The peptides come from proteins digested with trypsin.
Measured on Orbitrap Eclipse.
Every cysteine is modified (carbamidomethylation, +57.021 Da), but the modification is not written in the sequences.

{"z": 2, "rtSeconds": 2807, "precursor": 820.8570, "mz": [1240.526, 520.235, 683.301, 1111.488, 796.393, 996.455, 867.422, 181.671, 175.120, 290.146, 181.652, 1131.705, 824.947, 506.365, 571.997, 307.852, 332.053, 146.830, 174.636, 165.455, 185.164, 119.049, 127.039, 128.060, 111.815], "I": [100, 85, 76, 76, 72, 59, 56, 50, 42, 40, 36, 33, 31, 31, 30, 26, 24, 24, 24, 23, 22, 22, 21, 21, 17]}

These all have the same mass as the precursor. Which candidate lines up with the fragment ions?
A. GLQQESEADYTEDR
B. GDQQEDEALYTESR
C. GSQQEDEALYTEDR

Chosen: C (GSQQEDEALYTEDR).

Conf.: 0.99
Fragment matches: 175.120 (y1), 290.146 (y2), 520.235 (y4), 683.301 (y5), 796.393 (y6), 867.422 (y7), 996.455 (y8), 1111.488 (y9), 1240.526 (y10)